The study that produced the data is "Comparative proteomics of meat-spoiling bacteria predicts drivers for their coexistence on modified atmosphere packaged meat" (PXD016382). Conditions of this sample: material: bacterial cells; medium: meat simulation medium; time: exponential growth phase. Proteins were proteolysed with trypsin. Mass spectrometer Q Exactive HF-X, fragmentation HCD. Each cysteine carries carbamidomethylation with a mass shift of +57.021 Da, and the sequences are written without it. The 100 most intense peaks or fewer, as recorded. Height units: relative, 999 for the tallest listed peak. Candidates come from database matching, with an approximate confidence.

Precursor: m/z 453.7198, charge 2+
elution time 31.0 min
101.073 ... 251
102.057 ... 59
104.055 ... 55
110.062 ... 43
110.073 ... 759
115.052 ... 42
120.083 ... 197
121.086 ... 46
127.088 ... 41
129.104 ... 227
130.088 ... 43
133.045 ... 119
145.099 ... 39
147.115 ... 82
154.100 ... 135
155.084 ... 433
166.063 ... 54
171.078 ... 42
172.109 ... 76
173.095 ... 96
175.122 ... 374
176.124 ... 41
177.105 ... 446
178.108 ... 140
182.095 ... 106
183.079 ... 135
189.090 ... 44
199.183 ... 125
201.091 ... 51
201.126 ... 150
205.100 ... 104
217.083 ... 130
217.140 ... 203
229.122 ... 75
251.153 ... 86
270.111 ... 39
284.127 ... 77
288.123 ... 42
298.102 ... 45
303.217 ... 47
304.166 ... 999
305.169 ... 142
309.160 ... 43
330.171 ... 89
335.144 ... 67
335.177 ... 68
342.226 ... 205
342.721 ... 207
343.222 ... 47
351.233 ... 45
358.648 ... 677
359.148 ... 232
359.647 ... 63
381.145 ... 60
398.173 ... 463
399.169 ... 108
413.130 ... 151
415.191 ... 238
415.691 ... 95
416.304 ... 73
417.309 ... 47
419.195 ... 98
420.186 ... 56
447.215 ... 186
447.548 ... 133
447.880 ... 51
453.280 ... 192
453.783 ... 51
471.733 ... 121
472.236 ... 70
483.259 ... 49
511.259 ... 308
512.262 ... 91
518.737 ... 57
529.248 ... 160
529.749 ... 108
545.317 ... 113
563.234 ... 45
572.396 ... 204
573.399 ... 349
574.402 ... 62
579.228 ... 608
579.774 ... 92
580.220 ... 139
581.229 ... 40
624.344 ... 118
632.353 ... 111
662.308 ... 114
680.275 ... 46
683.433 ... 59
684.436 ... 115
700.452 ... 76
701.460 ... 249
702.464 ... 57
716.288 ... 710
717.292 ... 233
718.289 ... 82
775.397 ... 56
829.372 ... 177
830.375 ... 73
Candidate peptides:
- MLVDEDGK | moderate
- GGCSPIGMK | very weak
More than one sequence is compatible with the scan.
Fragment assignments under the best match:
  102.057 immonium E
  104.055 immonium M
  129.104 y1-H2O
  130.088 y1-NH3
  147.115 y1
  217.140 a2
  563.234 y5
  662.308 y6
  775.397 y7